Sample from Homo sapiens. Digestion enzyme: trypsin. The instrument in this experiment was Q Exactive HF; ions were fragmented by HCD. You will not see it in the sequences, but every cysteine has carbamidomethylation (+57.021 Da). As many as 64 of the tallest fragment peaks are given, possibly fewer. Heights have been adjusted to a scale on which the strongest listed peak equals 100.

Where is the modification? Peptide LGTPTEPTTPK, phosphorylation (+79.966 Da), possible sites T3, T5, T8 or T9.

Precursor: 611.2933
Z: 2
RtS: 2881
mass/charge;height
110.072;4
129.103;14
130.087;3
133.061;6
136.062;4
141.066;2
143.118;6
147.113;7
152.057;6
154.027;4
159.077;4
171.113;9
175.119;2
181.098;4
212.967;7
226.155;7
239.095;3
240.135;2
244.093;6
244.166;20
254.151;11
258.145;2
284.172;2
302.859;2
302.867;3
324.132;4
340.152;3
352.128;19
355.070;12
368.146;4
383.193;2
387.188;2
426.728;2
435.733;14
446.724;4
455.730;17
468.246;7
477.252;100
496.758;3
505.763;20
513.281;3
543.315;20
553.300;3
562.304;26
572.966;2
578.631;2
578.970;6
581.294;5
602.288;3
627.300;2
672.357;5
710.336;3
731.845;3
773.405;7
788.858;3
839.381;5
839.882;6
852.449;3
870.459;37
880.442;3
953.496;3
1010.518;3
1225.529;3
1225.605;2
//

The modified residue is T3: LGT[+79.9663]PTEPTTPK. When tested against b_3 at 352.128, y_8 2+ at 435.733 and y_8 at 870.459, the placement at T3 holds and the placement at T5 does not. Ion evidence (b_3 at 352.128, y_5 at 543.315 and y_8 at 870.459) fits T3, not T8. It is T3, and not T9, that fits b_3 at 352.128, y_5 at 543.315 and y_8 at 870.459.

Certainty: confident
Peaks accounted for:
147.113 → y_1
244.166 → y_2
543.315 → y_5
672.357 → y_6
773.405 → y_7
870.459 → y_8
435.733 → y_8 2+
171.113 → b_2
352.128 → b_3
129.103 → y_1-H2O
130.087 → y_1-NH3
226.155 → y_2-H2O
852.449 → y_8-H2O
426.728 → y_8-H2O 2+
953.496 → y_9-H3PO4
477.252 → y_9-H3PO4 2+
1010.518 → y_10-H3PO4
505.763 → y_10-H3PO4 2+
254.151 → b_3-H3PO4
581.294 → b_6-H3PO4
880.442 → b_9-H3PO4
143.118 → a_2
324.132 → a_3
562.304 → precursor-H3PO4 2+
602.288 → precursor-H2O 2+
627.300 → internal PTEPTT